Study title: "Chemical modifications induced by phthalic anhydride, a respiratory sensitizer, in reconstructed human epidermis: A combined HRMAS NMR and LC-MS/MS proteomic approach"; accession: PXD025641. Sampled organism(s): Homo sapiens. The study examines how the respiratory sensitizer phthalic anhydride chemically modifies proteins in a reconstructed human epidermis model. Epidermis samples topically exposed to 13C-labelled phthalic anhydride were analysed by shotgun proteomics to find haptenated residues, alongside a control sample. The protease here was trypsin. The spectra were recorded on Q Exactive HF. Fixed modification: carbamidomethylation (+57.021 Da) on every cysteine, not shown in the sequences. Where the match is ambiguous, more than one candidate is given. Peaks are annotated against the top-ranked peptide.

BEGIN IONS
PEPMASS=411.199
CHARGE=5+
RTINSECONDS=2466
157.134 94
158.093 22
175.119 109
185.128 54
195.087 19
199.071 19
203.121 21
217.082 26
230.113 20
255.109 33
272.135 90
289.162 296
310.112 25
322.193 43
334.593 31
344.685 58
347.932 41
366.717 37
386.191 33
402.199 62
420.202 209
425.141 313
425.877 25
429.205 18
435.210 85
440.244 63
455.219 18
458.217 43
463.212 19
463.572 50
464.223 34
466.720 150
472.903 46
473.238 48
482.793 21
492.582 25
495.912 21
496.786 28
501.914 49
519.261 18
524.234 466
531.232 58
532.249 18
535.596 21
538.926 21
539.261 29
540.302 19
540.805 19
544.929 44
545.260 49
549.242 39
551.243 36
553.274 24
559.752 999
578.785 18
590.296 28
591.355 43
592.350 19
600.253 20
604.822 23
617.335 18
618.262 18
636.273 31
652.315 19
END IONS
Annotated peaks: 175.119 y1 +R, 289.162 y2 +N, 420.202 y3 +M, 549.242 y4 +E, 636.273 y5 +S, 195.087 b2 +HG, 310.112 b3 +D, 425.141 b4 +D, 519.261 b9(2+), 652.315 b11(2+) +HE, 435.210 b11(3+), 472.903 b12(3+) +I, 501.914 b13(3+) +S, 544.929 b14(3+) +E, 158.093 y1-NH3, 272.135 y2-NH3, 531.232 y4-H2O, 618.262 y5-H2O, 578.785 b10-H2O(2+), 473.238 b12(3+) iso1, 545.260 b14(3+) iso1
Ranking: {"HGDDLRNTKHEISEMNR": "very strong, 99%"}
Intensity explained: 36%
Bond coverage: 10 of 16
Protein: Keratin, type II cytoskeletal 5 (KRT5, P13647)
Location: 375-391
Organism: Homo sapiens
Order taken from the database: H1-G2, L5-K9, H10-E11